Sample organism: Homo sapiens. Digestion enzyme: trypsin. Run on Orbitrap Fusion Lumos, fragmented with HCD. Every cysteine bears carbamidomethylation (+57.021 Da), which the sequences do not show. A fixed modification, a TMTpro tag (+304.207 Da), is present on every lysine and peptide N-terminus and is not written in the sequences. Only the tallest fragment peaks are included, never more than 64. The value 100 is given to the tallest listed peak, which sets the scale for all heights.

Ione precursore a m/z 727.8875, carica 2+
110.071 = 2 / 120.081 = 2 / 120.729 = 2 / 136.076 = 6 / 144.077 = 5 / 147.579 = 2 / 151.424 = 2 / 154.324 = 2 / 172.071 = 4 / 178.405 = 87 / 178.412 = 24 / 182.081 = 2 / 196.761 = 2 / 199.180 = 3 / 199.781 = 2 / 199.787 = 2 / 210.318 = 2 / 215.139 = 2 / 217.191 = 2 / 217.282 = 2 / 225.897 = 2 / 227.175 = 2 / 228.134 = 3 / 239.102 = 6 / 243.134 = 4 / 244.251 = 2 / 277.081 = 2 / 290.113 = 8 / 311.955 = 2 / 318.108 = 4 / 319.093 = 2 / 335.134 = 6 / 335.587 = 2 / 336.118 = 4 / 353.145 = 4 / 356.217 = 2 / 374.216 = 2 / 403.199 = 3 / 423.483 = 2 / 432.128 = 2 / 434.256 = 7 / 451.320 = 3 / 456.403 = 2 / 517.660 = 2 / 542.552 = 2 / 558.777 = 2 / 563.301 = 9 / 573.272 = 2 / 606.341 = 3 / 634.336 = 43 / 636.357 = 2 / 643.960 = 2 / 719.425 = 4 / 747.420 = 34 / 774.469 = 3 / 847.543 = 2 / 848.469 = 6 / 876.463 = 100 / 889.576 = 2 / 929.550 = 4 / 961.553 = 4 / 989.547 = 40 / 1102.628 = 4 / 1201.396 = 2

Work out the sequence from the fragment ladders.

Precursor record: m/z 727.8875 | charge 2+ | neutral mass 1453.760 Da.

Take water plus a proton (19.018) as the start and read the y series from the C-terminus:
y1 182.081: +163.063 = Y
y2 239.102: +57.021 = G
y3 353.145: +114.043 = N
Remainder from the last y ion to MH+: 1101.62 = a gap of unknown composition

b ladder, starting at 1.007 for a proton, read from the N-terminus:
b1 434.256: +433.249 = E with the terminal +304.21
b2 563.301: +129.045 = E
b3 634.336: +71.035 = A
b4 747.420: +113.084 = L/I
b5 876.463: +129.043 = E
b6 989.547: +113.084 = L/I
b7 1102.628: +113.081 = L/I
From the last b ion up to MH+ less water: 334.13 = a gap of unknown composition

It matches EEALELINGY, which is 1453.763 Da by calculation. These steps cannot tell L from I.

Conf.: very strong, 99%
Annotation:
136.076: Imm-Y
144.077: int NG-CO
172.071: int NG
182.081: y(1)
199.180: int LI-CO
215.139: int LE-CO
227.175: int LI
228.134: int IN
239.102: y(2)
243.134: int LE
335.134: y(3)-H2O
336.118: y(3)-NH3
353.145: y(3)
356.217: int LEL
434.256: b(1)
563.301: b(2)
606.341: a(3)
634.336: b(3)
719.425: a(4)
747.420: b(4)
848.469: a(5)
876.463: b(5)
961.553: a(6)
989.547: b(6)
1102.628: b(7)